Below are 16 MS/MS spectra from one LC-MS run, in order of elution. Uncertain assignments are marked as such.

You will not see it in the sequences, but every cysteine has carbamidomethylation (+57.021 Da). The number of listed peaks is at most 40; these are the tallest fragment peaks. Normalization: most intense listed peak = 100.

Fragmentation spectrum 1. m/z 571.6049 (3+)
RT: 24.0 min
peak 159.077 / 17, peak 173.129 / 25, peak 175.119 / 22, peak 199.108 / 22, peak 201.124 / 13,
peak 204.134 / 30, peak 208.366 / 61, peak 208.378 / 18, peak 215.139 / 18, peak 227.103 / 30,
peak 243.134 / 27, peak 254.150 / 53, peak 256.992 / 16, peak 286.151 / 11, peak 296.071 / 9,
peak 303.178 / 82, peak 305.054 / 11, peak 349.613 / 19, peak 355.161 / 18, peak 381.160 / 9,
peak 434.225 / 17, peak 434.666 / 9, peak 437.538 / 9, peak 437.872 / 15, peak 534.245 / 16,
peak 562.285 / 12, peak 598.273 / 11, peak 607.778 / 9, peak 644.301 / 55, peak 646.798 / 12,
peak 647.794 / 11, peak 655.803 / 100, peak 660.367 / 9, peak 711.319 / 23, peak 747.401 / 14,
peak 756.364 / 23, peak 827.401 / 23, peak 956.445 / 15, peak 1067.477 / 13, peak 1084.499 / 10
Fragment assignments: 655.803 (y12++), 254.150 (b3-H2O+), 204.134 (y2+), 227.103 (int(EP)), 243.134 (int(LE)), 173.129 (int(SL-CO)), 711.319 (y13-H2O++), 827.401 (y8+), 756.364 (y7+), 199.108 (int(EP-CO)), 215.139 (int(LE-CO)), 355.161 (int(PEQ)), 159.077 (b2+), 434.225 (y4+), 534.245 (y10-NH3++), 956.445 (y9+), 201.124 (int(SL)), 1067.477 (y10-NH3+), 562.285 (y5+), 646.798 (y12-H2O++), 598.273 (y11-H2O++), 1084.499 (y10+)
Possible sequences:
- ASLEPEQEAGHQTEGK via the M+2 peak: 0.99
PTMs: none
Matched intensity: 57%
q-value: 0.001

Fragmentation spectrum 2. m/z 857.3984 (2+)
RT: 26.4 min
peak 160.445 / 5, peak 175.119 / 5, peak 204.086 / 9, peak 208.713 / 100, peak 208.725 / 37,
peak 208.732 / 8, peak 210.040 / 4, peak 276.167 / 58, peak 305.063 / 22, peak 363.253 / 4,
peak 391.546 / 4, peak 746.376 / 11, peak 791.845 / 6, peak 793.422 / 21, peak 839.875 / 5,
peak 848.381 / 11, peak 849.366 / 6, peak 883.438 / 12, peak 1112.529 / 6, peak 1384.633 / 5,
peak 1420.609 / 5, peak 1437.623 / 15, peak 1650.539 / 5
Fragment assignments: 276.167 (y2+), 1437.623 (b13+), 883.438 (y7+), 848.381 (parent-NH3++), 746.376 (y6+), 791.845 (y14-NH3++), 175.119 (y1+), 1420.609 (b13-NH3+)
Possible sequences:
- LGGEDETQHNQLDTR via the M+1 peak: 0.90
PTMs: none
Matched intensity: 34%
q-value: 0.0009

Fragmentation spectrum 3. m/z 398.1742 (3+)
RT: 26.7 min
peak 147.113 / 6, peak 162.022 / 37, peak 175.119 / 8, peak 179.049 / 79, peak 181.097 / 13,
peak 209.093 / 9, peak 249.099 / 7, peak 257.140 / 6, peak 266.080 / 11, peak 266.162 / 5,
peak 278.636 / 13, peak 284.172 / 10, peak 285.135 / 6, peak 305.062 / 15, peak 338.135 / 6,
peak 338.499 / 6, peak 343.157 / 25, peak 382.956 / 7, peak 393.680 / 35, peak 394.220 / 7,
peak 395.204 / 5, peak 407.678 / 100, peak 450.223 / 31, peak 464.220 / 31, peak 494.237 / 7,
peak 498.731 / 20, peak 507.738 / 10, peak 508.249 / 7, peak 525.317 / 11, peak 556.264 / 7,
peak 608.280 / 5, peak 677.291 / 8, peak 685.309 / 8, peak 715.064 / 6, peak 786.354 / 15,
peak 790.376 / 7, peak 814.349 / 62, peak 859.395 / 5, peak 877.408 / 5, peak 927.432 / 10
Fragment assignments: 407.678 (b6++), 179.049 (y1+), 814.349 (b6+), 464.220 (b7++), 343.157 (b5++), 498.731 (b8-H2O++), 786.354 (a6+), 278.636 (b4++), 266.080 (y2+), 507.738 (b8++), 927.432 (b7+), 685.309 (b5+), 556.264 (b4+), 257.140 (a2+), 285.135 (b2+)
Possible sequences:
- HFRDEELSC: 0.99
PTMs: only the fixed ones
Matched intensity: 60%
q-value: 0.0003

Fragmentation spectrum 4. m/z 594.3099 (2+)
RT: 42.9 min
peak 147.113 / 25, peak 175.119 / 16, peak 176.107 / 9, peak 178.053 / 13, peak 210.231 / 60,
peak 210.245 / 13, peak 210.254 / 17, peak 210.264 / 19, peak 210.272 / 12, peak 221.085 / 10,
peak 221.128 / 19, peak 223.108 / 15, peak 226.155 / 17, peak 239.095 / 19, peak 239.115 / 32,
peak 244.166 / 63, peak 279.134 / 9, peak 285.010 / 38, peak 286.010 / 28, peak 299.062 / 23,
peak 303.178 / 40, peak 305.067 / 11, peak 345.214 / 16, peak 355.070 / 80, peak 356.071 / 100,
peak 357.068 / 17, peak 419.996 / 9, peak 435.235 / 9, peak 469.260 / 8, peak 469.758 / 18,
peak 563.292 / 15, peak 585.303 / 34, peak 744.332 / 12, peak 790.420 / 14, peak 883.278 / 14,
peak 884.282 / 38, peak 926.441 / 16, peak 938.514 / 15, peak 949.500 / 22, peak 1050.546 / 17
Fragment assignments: 244.166 (y2+), 585.303 (parent-H2O++), 239.115 (b2+), 147.113 (y1+), 949.500 (y8+), 1050.546 (y9+), 226.155 (y2-H2O+), 345.214 (y3+), 926.441 (b8-H2O+), 744.332 (b6+)
Possible sequences:
- HTSSW(diox)LVTPK: 0.85
PTMs: dioxidation on W5
Matched intensity: 26%
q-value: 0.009

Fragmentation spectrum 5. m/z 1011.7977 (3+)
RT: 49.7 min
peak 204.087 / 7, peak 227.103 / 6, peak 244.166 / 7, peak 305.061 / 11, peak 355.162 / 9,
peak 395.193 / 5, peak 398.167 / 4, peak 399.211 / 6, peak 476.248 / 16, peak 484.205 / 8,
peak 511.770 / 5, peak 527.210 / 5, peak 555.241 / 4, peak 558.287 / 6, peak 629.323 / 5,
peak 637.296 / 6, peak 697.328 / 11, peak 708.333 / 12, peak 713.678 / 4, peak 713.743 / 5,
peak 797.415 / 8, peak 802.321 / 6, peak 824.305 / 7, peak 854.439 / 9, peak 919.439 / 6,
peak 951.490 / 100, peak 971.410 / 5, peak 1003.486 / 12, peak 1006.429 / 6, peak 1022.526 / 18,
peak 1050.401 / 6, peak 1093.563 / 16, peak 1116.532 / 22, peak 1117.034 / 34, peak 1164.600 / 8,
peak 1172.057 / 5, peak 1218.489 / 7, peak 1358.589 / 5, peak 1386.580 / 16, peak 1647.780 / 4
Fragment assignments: 951.490 (y11+), 1117.034 (y24++ 13C), 1116.532 (y24++), 1022.526 (y12+), 1386.580 (b14+), 476.248 (y11++), 1093.563 (y13+), 355.162 (int(EQP)), 854.439 (y10+), 484.205 (int(EEQP)), 1164.600 (y14+), 797.415 (y9+), 244.166 (y2+), 1218.489 (b12+), 227.103 (int(PE)), 558.287 (y6+), 802.321 (b8+), 1050.401 (b10+), 399.211 (y9++), 395.193 (int(PAPE)), 629.323 (y7+), 1358.589 (a14+), 1172.057 (y25-NH3++), 511.770 (y12++), 527.210 (b6-H2O+), 555.241 (int(PEQEA)), 398.167 (b5-H2O+)
Possible sequences:
- SEGAAEEQPEPAPAPEQEAAAPGPAAGGEAPK and a sodium ion in place of a proton (+21.982 Da), position not fixed by the fragments: 0.40

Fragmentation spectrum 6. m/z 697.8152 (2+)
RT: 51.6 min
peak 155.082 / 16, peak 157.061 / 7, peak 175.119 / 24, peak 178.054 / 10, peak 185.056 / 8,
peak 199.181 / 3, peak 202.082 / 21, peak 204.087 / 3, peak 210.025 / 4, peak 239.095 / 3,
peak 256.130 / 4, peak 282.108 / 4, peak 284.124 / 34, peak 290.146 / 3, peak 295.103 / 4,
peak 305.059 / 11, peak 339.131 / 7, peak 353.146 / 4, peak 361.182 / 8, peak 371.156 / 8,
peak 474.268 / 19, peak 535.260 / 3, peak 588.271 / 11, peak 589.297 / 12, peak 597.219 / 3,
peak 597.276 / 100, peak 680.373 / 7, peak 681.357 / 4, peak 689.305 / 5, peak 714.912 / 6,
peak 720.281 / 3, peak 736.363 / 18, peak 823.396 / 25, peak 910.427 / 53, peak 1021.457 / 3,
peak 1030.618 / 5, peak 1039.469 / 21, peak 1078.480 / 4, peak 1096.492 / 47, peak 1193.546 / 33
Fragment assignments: 597.276 (y11++), 910.427 (y8+), 1096.492 (y10+), 284.124 (int(PGE)), 1193.546 (y11+), 823.396 (y7+), 175.119 (y1+), 202.082 (b2+), 1039.469 (y9+), 474.268 (y4+), 736.363 (y6+), 155.082 (int(PG)), 589.297 (y5+), 588.271 (y11-H2O++), 371.156 (int(PGES)), 185.056 (b2-NH3+), 361.182 (y3+), 339.131 (b4-NH3+), 689.305 (parent-NH3++), 282.108 (b3-NH3+), 1078.480 (y10-H2O+), 1021.457 (y9-H2O+), 290.146 (y2+)
Possible sequences:
- SNPGESSFDLADR: 0.99
PTMs: none
Matched intensity: 85%
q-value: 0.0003

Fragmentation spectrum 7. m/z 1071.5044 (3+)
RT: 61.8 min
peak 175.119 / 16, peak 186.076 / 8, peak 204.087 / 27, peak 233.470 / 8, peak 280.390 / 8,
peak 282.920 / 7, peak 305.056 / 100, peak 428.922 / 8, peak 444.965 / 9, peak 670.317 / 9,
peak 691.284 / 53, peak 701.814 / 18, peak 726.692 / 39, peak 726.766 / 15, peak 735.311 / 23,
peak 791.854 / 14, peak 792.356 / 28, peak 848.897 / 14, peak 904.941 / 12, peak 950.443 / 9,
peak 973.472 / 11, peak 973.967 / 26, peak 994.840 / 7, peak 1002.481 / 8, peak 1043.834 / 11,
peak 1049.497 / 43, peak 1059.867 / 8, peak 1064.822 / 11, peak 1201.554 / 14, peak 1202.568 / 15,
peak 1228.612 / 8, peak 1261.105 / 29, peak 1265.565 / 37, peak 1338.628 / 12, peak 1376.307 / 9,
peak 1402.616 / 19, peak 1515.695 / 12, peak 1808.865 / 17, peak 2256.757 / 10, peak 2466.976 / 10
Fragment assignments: 691.284 (y6+), 1049.497 (parent-CH4SO+++), 1265.565 (y12+), 792.356 (b14++ 13C), 973.967 (b17++ 13C), 735.311 (b13++), 1402.616 (y13+), 701.814 (y13++), 1808.865 (b16+), 175.119 (y1+), 1202.568 (y12-CH4SO+ 13C), 1201.554 (y12-CH4SO+), 791.854 (b14++), 1515.695 (y14+), 1338.628 (y13-CH4SO+), 904.941 (b16++), 1064.822 (parent-H2O+++), 973.472 (b17++), 950.443 (b8+)
Possible sequences:
- RHQEAQEACSSQGLILHGSGM(ox)LLPCGSDR via the M+2 peak: 0.90
PTMs: oxidation on M21
Matched intensity: 53%
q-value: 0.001

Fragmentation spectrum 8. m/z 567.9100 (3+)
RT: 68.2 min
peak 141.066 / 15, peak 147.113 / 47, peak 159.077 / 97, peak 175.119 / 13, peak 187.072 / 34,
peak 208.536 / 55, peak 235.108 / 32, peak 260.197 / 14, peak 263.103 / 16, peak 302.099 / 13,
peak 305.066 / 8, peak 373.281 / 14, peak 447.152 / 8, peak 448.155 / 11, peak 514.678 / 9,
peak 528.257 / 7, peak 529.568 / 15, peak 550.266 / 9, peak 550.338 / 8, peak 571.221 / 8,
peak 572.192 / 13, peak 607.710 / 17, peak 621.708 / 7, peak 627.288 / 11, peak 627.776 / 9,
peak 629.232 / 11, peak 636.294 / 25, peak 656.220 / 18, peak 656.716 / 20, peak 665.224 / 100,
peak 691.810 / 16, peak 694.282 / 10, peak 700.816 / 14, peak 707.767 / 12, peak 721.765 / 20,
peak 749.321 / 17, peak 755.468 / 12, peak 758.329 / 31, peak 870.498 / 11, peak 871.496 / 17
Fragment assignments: 159.077 (a2+), 147.113 (y1+), 187.072 (b2+), 758.329 (y14++), 636.294 (y12++), 749.321 (y14-H2O++), 691.810 (y13-H2O++), 529.568 (y15+++), 373.281 (y3+), 700.816 (y13++), 260.197 (y2+), 302.099 (b3+), 627.288 (y12-H2O++), 627.776 (y12-NH3++)
Possible sequences:
- DADEGDTLANSSDLLK with a calcium ion in place of two protons (+37.947 Da); the site is not settled: 0.40

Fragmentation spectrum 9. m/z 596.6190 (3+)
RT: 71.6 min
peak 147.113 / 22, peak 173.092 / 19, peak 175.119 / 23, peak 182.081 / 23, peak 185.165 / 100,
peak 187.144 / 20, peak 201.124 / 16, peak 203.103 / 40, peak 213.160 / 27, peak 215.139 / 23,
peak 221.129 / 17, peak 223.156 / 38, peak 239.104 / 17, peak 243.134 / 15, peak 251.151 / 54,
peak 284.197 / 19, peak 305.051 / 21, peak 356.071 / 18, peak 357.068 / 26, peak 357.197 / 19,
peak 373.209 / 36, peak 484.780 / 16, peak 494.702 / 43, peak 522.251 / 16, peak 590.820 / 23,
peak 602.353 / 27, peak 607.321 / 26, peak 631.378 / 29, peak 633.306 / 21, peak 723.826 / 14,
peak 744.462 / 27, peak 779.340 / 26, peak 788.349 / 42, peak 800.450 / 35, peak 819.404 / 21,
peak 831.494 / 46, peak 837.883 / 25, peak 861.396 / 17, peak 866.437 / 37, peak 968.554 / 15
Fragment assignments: 185.165 (a2+), 788.349 (y14++), 800.450 (y7+), 213.160 (b2+), 779.340 (y14-H2O++), 837.883 (y15++), 147.113 (y1+), 723.826 (y13++)
Possible sequences:
- LVESGFTTDPVTIENK with a calcium ion in place of two protons (+37.947 Da); the site is not settled: 0.40

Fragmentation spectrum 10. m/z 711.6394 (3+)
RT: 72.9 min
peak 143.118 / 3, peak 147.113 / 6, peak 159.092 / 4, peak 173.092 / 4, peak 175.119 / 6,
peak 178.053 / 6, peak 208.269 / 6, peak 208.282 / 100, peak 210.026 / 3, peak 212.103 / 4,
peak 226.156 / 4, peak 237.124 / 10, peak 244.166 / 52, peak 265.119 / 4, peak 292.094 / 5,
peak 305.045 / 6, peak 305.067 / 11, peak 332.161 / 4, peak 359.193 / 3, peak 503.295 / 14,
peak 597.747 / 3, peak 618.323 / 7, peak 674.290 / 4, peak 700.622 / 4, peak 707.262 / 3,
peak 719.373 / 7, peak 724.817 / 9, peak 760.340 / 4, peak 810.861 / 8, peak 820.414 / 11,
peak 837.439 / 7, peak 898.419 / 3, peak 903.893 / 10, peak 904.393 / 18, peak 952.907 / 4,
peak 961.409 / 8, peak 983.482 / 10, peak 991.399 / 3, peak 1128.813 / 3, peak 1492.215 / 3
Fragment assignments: none made
Possible sequences: no reliable match

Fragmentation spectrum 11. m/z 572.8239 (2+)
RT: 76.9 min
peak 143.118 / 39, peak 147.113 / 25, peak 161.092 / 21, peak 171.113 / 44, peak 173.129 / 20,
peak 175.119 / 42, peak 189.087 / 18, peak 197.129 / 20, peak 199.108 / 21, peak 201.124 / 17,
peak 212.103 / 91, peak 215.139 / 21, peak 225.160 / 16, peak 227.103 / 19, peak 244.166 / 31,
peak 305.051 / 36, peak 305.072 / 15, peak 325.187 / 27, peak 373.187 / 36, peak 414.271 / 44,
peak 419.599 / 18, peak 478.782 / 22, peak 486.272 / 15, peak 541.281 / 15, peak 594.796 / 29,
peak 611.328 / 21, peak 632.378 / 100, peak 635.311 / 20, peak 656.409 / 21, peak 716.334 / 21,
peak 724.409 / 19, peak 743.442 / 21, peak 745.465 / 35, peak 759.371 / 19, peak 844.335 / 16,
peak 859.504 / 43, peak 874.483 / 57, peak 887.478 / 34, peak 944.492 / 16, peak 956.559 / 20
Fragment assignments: 632.378 (y5+), 859.504 (y7+), 373.187 (int(PFQ)), 745.465 (y6+), 325.187 (int(PNL)), 147.113 (y1+), 478.782 (y8++), 161.092 (a2+), 956.559 (y8+), 189.087 (b2+), 486.272 (int(LPFQ))
Possible sequences:
- TSPNLPFQIK: 0.99
PTMs: none
Matched intensity: 31%
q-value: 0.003

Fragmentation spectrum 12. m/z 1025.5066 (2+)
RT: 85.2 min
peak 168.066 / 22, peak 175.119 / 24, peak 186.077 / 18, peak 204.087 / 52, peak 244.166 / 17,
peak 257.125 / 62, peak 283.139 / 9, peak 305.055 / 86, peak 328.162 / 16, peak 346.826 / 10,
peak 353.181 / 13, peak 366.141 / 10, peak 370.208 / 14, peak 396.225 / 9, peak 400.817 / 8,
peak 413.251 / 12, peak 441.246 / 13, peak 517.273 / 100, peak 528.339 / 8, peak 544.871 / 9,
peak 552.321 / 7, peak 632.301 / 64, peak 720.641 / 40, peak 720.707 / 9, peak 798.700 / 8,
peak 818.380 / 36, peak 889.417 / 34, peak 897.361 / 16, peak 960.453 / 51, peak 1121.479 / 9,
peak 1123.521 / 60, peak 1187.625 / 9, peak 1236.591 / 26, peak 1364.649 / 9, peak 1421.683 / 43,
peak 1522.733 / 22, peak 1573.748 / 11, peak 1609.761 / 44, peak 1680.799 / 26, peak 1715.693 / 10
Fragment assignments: 517.273 (y5+), 632.301 (y6+), 257.125 (b3+), 1123.521 (y10+), 960.453 (y9+), 1609.761 (y15+), 1421.683 (y13+), 818.380 (y7+), 889.417 (y8+), 1680.799 (y16+), 1236.591 (y11+), 175.119 (y1+), 1522.733 (y14+), 370.208 (b4+), 441.246 (b5+), 353.181 (b4-NH3+), 413.251 (a5+), 1364.649 (y12+)
Possible sequences:
- GAQIASTGQLYAAWN(deam)GGLDR: 0.99
PTMs: deamidation on N15
Matched intensity: 62%
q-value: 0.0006

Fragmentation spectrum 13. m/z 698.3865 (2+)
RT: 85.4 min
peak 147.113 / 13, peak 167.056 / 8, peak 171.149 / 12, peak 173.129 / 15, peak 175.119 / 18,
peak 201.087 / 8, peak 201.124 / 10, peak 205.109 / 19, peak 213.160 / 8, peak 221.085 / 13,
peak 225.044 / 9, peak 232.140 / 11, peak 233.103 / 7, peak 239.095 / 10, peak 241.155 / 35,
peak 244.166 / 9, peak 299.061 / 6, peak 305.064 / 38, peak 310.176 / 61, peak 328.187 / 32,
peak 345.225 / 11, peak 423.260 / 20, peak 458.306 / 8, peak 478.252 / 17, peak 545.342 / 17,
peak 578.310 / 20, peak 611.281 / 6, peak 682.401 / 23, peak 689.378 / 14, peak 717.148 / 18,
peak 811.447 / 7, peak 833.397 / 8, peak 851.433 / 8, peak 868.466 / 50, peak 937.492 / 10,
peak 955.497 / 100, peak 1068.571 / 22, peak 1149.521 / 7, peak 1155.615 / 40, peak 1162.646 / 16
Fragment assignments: 955.497 (y9+), 310.176 (b3-H2O+), 868.466 (y8+), 1155.615 (y11+), 241.155 (b2+), 328.187 (b3+), 682.401 (y6+), 423.260 (b4-H2O+), 578.310 (y11++), 175.119 (y1+), 478.252 (y9++), 545.342 (y5+), 173.129 (int(IS-CO)), 689.378 (parent-H2O++), 232.140 (y2+), 345.225 (y3+), 201.124 (int(IS)), 937.492 (y9-H2O+), 458.306 (y4+), 213.160 (a2+), 851.433 (b8+), 811.447 (y7+)
Possible sequences:
- (fo)-VISLSGEHSIIGR: 0.85
PTMs: formylation on the N-terminus
Matched intensity: 70%
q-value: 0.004

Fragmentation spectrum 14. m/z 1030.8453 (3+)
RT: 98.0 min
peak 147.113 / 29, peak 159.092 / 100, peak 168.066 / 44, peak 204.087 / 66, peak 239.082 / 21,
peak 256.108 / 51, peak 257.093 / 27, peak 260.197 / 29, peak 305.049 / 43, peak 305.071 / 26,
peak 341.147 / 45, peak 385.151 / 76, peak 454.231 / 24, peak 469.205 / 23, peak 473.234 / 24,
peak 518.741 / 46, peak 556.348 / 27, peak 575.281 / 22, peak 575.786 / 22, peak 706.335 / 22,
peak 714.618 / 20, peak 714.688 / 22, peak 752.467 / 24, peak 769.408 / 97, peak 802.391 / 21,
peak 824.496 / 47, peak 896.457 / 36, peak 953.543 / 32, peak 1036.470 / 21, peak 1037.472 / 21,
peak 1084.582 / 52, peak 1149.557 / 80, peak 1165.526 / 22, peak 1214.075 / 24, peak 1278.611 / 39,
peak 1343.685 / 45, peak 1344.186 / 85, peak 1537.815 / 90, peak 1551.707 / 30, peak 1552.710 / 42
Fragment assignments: 159.092 (imm W), 769.408 (y13++), 1537.815 (y13+), 1344.186 (y23++ 13C), 385.151 (b3-H2O+), 1084.582 (y9+), 256.108 (b2-H2O+), 824.496 (y7+), 1343.685 (y23++), 341.147 (int(PEN)), 1552.710 (b13+ 13C), 953.543 (y8+), 1551.707 (b13+), 147.113 (y1+), 260.197 (y2+), 454.231 (int(IPEN)), 706.335 (int(PPTCLH))
Possible sequences:
- WSEPPTCLHACVIPENIMESHNIILK via the M+2 peak: 0.90
PTMs: only the fixed ones
Matched intensity: 55%
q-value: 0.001

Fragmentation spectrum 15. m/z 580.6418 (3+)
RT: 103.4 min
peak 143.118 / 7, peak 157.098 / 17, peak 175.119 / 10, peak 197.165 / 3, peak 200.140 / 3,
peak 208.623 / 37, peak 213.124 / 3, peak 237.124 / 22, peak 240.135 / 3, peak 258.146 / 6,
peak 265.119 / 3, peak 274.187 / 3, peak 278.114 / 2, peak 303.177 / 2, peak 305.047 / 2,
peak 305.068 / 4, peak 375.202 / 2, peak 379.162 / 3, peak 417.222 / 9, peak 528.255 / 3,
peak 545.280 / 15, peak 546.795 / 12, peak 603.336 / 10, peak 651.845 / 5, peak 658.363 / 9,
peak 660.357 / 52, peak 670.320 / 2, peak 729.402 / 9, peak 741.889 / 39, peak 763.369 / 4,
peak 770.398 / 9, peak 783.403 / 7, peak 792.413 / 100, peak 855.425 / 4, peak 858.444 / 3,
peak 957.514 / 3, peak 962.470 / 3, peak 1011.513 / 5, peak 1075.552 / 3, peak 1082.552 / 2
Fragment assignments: none made
Possible sequences: no peptide assigned

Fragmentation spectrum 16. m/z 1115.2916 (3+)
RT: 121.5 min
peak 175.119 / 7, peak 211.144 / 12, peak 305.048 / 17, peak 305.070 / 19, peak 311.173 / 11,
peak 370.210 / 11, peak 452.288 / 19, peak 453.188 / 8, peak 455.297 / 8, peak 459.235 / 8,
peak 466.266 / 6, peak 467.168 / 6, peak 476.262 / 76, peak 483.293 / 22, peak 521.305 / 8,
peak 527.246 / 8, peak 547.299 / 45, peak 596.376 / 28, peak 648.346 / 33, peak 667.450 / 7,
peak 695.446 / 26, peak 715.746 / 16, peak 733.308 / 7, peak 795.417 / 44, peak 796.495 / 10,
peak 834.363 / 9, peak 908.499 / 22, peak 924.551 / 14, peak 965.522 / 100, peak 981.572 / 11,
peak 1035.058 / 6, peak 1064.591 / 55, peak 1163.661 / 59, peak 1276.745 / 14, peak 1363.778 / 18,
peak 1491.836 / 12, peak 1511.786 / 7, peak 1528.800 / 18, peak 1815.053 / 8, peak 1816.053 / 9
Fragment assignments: 965.522 (y9+), 476.262 (y4+), 1163.661 (y11+), 1064.591 (y10+), 547.299 (y5+), 795.417 (y7+), 648.346 (y6+), 596.376 (b6+), 695.446 (b7+), 483.293 (b5+), 908.499 (y8+), 452.288 (int(PLLQ)), 1528.800 (b16+), 1363.778 (y13+), 1276.745 (y12+), 924.551 (b9+), 211.144 (int(PL)), 1491.836 (y14+), 370.210 (b4+), 981.572 (b10+), 796.495 (b8+), 1816.053 (y17+ 13C), 455.297 (a5+), 1815.053 (y17+), 459.235 (y4-NH3+), 667.450 (a7+), 175.119 (y1+), 1511.786 (b16-NH3+), 466.266 (b5-NH3+)
Possible sequences:
- AIQGLLVTQGGSSSQTPLLQSIVVGLFTAPGFR via the M+1 peak: 0.99
PTMs: none
Matched intensity: 86%
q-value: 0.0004

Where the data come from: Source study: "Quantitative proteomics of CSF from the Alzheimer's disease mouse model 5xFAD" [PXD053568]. The sample was prepared from Mus musculus. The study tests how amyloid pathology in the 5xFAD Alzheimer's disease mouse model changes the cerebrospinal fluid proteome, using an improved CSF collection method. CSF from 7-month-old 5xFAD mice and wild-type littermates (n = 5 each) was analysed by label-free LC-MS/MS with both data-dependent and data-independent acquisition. Sample details: material: cerebrospinal fluid. Proteins were cut into peptides with trypsin. The instrument was Q Exactive HF, and the fragmentation method was HCD.